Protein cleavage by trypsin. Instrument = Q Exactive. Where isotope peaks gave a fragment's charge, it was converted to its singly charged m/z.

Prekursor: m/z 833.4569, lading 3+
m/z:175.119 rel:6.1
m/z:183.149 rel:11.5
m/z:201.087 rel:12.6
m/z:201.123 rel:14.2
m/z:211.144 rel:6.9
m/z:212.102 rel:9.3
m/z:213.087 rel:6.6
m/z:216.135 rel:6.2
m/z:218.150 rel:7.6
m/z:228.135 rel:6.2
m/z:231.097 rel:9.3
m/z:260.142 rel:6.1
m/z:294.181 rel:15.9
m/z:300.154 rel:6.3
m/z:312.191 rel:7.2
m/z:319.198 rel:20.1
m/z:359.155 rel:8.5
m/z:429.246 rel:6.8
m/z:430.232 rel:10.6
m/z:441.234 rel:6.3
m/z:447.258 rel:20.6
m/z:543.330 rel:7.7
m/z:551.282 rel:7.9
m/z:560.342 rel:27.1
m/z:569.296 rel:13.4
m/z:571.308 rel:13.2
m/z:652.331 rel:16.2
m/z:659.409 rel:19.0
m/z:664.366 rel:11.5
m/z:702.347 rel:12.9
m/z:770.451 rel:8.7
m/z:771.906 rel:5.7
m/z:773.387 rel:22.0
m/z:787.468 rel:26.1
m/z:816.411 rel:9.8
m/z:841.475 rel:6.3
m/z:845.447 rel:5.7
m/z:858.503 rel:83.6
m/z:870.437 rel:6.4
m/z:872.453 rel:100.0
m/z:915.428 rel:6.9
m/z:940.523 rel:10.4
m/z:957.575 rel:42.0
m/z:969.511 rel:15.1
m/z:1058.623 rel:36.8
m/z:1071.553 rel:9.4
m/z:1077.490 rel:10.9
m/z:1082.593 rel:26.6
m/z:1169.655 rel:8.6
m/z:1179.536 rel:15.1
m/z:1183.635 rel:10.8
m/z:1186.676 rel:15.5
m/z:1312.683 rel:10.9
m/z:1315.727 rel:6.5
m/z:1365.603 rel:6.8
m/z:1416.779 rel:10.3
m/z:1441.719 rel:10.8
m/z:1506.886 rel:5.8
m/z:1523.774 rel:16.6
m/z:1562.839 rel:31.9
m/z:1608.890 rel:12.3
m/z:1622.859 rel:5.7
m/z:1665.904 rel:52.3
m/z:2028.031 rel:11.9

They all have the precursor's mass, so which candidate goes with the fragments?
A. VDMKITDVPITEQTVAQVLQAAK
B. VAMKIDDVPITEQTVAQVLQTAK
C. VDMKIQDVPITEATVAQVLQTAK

Answer: B, VAMKIDDVPITEQTVAQVLQTAK. b and y ions that find a matching peak: 1 for A, 19 for B and 9 for C.

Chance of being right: 99%
Identified fragments:
183.15,int. PI-CO
201.12,y_2-NH3
211.14,int. PI
213.09,int. TE-H2O
218.15,y_2
228.14,int. QV
231.10,int. TE
260.14,int. MK
294.18,int. PIT-H2O
312.19,int. PIT
319.20,y_3
359.16,int. TEQ
429.25,y_4-H2O
430.23,y_4-NH3
441.23,int. PITE
447.26,y_4
543.33,b_5
560.34,y_5
569.30,int. PITEQ
659.41,y_6
770.45,y_7-NH3
773.39,b_7
787.47,y_7
841.48,y_8-NH3
858.50,y_8
872.45,b_8
957.58,y_9
969.51,b_9
1058.62,y_10
1082.59,b_10
1169.66,y_11-NH3
1183.64,b_11
1186.68,y_11
1312.68,b_12
1315.73,y_12
1416.78,y_13
1523.77,b_14-H2O
1608.89,y_15-H2O
1622.86,b_15-H2O